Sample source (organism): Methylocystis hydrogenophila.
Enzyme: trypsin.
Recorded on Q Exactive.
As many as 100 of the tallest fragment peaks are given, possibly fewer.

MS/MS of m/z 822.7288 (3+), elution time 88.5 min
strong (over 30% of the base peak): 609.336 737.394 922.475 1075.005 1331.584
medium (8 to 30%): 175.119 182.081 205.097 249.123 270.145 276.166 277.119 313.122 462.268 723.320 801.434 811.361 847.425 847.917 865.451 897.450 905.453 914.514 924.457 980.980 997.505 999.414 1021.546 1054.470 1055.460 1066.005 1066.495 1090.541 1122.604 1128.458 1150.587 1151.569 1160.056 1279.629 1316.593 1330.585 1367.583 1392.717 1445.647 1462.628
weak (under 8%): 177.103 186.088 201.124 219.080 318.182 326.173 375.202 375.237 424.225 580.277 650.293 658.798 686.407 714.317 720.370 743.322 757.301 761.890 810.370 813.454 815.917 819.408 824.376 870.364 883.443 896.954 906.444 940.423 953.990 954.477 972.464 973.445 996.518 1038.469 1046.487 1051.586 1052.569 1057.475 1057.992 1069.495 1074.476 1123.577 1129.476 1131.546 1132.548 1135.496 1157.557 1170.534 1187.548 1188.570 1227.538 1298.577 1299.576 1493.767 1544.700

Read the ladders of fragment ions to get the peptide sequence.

For the precursor at m/z 822.7288 in charge state 3+, the neutral mass is 2465.165 Da.

y fragments, read from the C-terminus, starting with one water and one proton (19.018):
y1 175.119: +156.101 = R
y2 276.166: +101.047 = T
y3 375.237: +99.071 = V
y4 462.268: +87.031 = S
y5 609.336: +147.068 = F
y6 737.394: +128.058 = Q
y7 865.451: +128.057 = Q
y8 922.475: +57.024 = G
y9 1021.546: +99.071 = V
y10 1150.587: +129.041 = E
y11 1279.629: +129.042 = E
y12 1392.717: +113.088 = L/I
y13 1493.767: +101.050 = T
What remains between the final y ion and the whole peptide (MH+)? 972.40 = a gap (residues unknown)

b-ion ladder, read starting at the N-terminus, from a single proton (1.007):
b2 205.097: +204.090 = a gap, perhaps F + G
b3 318.182: +113.085 = L/I
b4 375.202: +57.020 = G
b? 1074.476: +699.274 = a gap (residues unknown)
b? 1187.548: +113.072 = L/I
b? 1316.593: +129.045 = E
b? 1445.647: +129.054 = E
b? 1544.700: +99.053 = V

The complement of y 1493.767 lies 598.21 from b 375.202: a gap (residues unknown)

Combined: (204.090 Da)LG(598.21 Da)TLEEVGQQFSVTR. These steps give only the mass of each gap. L is written for L/I.

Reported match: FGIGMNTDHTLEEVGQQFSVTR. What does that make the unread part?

- FG: calculated 204.090, observed 204.090
- MNTDH: calculated 598.217, observed 598.21
Its calculated mass is 2465.165 Da, and the precursor gives 2465.165.

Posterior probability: 0.99
Marked peaks:
  175.119 y1 +R
  276.166 y2 +T
  375.237 y3 +V
  462.268 y4 +S
  609.336 y5 +F
  737.394 y6 +Q
  865.451 y7 +Q
  922.475 y8 +G
  1021.546 y9 +V
  1150.587 y10 +E
  1279.629 y11 +E
  1392.717 y12 +L
  1493.767 y13 +T
  815.917 y14 2+ +H
  980.980 y17 2+ +NTD
  1075.005 y19 2+ +GM
  1131.546 y20 2+ +I
  1160.056 y21 2+ +G
  205.097 b2 +FG
  318.182 b3 +I
  375.202 b4 +G
  1074.476 b10
  1187.548 b11 +L
  1316.593 b12 +E
  658.798 b12 2+
  1445.647 b13 +E
  723.320 b13 2+
  1544.700 b14 +V
  1046.487 b19 2+
  720.370 y6-NH3
  424.225 y7-H2O 2+
  905.453 y8-NH3
  972.464 y17-NH3 2+
  1066.005 y19-H2O 2+
  1066.495 y19-NH3 2+
  1170.534 b11-NH3
  1298.577 b12-H2O
  1299.576 b12-NH3
  650.293 b12-NH3 2+
  714.317 b13-H2O 2+
  177.103 a2
  186.088 GQ internal
  201.124 VT internal